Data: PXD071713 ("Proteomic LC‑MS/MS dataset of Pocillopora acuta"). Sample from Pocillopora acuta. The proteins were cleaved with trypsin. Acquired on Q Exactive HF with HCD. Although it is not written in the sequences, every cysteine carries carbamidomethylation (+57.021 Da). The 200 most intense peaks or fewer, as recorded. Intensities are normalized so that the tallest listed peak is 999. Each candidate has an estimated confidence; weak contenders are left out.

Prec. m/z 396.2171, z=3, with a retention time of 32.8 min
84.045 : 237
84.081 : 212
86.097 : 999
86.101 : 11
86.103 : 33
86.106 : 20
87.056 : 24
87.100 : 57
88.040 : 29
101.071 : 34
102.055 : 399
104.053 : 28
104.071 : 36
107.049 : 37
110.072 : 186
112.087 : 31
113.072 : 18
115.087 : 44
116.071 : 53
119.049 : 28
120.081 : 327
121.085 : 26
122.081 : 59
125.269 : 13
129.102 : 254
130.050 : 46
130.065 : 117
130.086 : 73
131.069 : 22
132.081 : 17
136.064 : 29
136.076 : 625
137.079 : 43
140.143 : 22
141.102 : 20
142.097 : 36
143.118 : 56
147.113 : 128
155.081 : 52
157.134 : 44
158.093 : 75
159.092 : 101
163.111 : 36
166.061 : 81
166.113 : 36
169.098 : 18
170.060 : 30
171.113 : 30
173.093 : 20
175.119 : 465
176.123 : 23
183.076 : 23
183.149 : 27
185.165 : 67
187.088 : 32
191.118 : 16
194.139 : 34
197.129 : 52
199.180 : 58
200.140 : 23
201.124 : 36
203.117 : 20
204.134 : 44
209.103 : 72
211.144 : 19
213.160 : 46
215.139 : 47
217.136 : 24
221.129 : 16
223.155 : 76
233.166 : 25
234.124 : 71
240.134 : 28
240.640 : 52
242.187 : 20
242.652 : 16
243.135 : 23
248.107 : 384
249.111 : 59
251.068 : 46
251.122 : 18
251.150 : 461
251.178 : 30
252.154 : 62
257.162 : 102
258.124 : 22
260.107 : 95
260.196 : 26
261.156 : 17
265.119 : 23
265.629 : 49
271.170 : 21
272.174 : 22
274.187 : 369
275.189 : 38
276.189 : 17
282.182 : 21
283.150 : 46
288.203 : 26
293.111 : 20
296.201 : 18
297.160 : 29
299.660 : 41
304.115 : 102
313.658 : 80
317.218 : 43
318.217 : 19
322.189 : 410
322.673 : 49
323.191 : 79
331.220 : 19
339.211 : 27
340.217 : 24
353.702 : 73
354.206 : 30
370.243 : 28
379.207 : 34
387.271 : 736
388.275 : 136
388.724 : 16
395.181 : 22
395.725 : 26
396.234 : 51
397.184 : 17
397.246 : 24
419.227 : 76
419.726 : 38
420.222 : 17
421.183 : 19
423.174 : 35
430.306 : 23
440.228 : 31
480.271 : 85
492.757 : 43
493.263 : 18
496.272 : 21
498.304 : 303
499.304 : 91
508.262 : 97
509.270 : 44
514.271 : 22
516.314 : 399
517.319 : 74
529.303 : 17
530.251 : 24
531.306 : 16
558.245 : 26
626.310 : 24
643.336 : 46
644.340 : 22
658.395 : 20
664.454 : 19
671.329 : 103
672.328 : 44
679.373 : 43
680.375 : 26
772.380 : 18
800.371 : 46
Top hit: LHAWYELVR [0.99]
Mods: none
Calculated monoisotopic mass: 1185.6295 Da
Error: -0.0 ppm
Intensity explained: 60%
Precursor neutral mass: 1185.629 Da
Interpreted peaks:
ion	m/z
imm E-H2O	84.045
imm L/I	86.097
imm E	102.055
imm H	110.072
imm R-NH3	112.087
imm Y	136.076
imm Y iso1	137.079
y1-NH3	158.093
imm W	159.092
y1	175.119
y1 iso1	176.123
LV-CO internal	185.165
y3^2	194.139
HA internal	209.103
LV internal	213.160
EL-CO internal	215.139
a2	223.155
EL internal	243.135
b2	251.150
b2 iso1	252.154
y2-NH3	257.162
AW internal	258.124
YE-CO internal	265.119
y2	274.187
y2 iso1	275.189
YE internal	293.111
b3	322.189
b3 iso1	323.191
y3-NH3	370.243
y3	387.271
y3 iso1	388.275
HAW internal	395.181
AWY internal	421.183
a4	480.271
y4-H2O	498.304
y4-H2O iso1	499.304
b4	508.262
y4	516.314
y4 iso1	517.319
HAWY internal	558.245
a5	643.336
a5 iso1	644.340
b5	671.329
b5 iso1	672.328
y5	679.373
y5 iso1	680.375
a6	772.380
b6	800.371